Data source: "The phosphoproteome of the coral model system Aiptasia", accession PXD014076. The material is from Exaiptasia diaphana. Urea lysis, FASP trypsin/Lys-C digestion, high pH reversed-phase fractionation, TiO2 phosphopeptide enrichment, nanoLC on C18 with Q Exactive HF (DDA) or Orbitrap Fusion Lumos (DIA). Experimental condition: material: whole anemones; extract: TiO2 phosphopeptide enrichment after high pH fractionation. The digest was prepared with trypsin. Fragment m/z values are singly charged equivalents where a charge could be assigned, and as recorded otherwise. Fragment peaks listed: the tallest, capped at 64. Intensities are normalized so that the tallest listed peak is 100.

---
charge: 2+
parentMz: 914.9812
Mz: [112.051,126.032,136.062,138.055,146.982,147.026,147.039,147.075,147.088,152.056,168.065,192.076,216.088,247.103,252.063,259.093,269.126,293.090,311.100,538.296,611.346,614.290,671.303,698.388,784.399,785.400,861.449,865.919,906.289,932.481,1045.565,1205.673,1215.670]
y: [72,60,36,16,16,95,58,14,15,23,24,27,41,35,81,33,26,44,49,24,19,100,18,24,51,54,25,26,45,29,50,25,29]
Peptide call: DKNVQIYAIGLGPNVNN - 0.90
Modified residues: none | Chemical formula: C80H129N23O26 | Bonds covered: 6 of 16 | Neutral mass: 1827.948 Da | Termini: one end was not made by the enzyme | Residues the ladder does not order: D1-I6, G10-L11, G12-V15
Fragment annotation: 247.103 -> y2; 614.290 -> y6; 784.399 -> y8; 698.388 -> b6; 861.449 -> b7; 932.481 -> b8; 1045.565 -> b9; 1215.670 -> b11; 269.126 -> internal GPN